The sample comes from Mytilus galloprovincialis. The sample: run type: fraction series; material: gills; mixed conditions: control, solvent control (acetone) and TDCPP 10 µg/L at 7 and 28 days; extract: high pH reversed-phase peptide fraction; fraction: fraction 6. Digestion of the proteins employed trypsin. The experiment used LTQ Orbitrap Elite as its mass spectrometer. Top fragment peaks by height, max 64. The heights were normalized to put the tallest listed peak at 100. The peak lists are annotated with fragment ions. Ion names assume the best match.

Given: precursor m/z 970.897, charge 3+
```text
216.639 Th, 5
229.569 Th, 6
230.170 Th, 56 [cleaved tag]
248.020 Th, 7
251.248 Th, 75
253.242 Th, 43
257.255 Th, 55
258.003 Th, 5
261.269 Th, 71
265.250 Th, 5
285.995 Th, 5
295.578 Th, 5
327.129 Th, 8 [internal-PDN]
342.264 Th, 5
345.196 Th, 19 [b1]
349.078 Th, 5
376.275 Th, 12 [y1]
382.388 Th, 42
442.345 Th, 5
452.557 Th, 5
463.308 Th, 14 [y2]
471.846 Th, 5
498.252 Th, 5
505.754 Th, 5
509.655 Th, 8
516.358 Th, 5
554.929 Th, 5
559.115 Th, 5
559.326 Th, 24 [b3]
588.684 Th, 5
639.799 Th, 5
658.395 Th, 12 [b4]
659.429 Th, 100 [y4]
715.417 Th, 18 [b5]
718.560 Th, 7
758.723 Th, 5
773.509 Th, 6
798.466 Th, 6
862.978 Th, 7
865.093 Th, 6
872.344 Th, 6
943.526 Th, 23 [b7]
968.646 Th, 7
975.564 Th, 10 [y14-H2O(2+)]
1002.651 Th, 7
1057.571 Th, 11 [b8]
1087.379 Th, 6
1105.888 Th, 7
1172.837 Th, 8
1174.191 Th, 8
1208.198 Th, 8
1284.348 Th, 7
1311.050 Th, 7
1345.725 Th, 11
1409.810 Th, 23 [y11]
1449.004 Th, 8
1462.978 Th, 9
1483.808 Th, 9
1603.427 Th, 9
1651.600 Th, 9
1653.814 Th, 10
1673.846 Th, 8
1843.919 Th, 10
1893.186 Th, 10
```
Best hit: (tmt)-DLTVGIDNSK(tmt)PDNIPTLPVSK(tmt)
ID confidence: 99%
Formula: C121[13C]12H223N28[15N]3O40; Theoretical neutral mass: 2909.6682 Da; Intensity explained: 36%; Bond coverage: 10 of 20; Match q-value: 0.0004; Organism: Mytilus galloprovincialis; Stretches of unproven order: L2-T3, I6-D7, S9-K10, P11-L17, P18-V19